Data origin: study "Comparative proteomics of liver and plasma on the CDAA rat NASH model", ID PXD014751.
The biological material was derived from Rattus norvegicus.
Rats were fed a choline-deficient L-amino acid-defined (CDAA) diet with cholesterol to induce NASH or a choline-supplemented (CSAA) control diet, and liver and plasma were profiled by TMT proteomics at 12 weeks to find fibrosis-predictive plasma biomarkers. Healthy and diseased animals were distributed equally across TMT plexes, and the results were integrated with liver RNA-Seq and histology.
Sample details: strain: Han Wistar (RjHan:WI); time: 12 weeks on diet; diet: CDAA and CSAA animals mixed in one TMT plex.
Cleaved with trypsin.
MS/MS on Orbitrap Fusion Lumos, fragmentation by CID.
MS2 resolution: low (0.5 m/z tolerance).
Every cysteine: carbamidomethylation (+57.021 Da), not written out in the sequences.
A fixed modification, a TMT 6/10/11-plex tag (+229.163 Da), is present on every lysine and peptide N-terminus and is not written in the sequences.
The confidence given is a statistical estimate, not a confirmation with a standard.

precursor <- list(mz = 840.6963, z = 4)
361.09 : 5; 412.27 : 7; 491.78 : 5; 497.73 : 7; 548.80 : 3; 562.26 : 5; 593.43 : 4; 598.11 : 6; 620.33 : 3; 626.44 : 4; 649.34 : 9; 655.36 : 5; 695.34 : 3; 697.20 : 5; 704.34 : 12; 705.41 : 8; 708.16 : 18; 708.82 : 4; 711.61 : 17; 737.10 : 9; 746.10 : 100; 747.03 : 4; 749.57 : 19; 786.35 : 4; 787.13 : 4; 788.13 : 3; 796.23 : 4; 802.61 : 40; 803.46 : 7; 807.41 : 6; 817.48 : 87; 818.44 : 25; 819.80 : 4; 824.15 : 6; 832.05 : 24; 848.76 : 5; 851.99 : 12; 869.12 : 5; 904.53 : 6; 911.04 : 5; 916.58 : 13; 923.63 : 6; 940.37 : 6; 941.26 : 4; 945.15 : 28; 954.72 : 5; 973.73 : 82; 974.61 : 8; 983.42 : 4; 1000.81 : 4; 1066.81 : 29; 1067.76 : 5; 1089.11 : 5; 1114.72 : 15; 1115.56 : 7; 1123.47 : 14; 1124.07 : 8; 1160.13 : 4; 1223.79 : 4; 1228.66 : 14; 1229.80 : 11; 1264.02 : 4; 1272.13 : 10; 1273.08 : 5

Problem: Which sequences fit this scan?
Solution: MPFVIPSINWGGEVIPHAAAQEHSWK
Estimated confidence: very high

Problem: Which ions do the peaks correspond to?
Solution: 562.26 = y2 +WK, 649.34 = y3 +S, 786.35 = y4 +H, 593.43 = y8 2+, 746.10 = y11 2+ +PHA, 802.61 = y12 2+ +I, 851.99 = y13 2+ +V, 916.58 = y14 2+ +E, 945.15 = y15 2+ +G, 973.73 = y16 2+ +G, 1066.81 = y17 2+ +W, 711.61 = y17 3+, 749.57 = y18 3+ +N, 1272.13 = y21 2+ +PSI, 704.34 = b4, 817.48 = b5 +I, 1228.66 = b9, 708.16 = b10 2+ +W, 1123.47 = y18 2+ or b19 2+, 818.44 = b5 13C, 1229.80 = b9 13C